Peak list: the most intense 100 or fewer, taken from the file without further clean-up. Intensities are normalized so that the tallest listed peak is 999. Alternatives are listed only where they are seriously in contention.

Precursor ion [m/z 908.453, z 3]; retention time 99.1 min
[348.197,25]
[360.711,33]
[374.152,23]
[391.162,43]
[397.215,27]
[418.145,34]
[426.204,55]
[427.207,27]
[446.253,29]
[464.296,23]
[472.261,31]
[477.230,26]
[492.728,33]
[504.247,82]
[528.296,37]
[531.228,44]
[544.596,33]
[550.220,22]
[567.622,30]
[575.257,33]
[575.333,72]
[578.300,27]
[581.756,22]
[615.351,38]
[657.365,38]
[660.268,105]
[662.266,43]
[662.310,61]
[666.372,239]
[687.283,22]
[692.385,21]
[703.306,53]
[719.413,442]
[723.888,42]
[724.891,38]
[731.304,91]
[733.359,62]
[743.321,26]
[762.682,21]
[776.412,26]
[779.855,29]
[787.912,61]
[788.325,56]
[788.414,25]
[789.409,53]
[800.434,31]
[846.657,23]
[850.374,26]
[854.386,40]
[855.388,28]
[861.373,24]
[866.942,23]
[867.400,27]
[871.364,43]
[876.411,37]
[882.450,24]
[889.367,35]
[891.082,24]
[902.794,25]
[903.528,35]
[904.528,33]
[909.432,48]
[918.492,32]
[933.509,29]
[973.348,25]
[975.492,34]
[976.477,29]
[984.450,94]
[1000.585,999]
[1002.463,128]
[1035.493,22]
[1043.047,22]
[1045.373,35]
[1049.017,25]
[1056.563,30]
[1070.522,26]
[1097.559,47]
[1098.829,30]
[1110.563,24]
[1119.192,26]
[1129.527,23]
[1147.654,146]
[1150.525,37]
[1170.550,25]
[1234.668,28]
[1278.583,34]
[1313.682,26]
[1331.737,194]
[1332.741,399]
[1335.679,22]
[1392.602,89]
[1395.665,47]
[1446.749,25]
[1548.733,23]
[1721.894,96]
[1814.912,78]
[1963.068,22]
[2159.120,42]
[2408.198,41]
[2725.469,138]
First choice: NEC(pam)LEAGTLFQDPSFPAIPSALGFK
Match probability: 0.99
Explained intensity: 55%; Backbone bonds with an ion: 16 of 24; Observed mass: 2722.337 Da; Stretches of unproven order: N1-C3, A17-I18, P19-A21, L22-K25
Peaks accounted for: y4 464.296 | y7 719.413 | y9 903.528 | y10 1000.585 | y11 1147.654 | y12 1234.668 | y13 1331.737 | y13^2 666.372 | y14 1446.749 | y14^2 723.888 | y15^2 787.912 | y16 1721.894 | b3 418.145 | b4 531.228 | b5 660.268 | b6 731.304 | b7 788.325 | b8 889.367 | b9 1002.463 | b12 1392.602 | y13-H2O^2 657.365 | b8-H2O 871.364 | b9-H2O 984.450 | a6 703.306 | a8 861.373 | precursor-NH3^3 902.794 | internal FQD 391.162 | internal LFQD 504.247 | y15^2 M+1 788.414 | y9 M+1 904.528

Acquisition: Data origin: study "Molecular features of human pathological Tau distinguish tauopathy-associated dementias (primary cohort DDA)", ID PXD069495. The sample is from Homo sapiens. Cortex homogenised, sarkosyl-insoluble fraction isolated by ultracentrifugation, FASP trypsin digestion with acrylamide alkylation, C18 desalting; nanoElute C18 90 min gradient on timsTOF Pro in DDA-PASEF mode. Sample conditions: material: cerebral cortex; clinical group: Alzheimer disease; extract: sarkosyl-insoluble fraction. The proteins had been digested by trypsin. Data were collected on timsTOF Pro.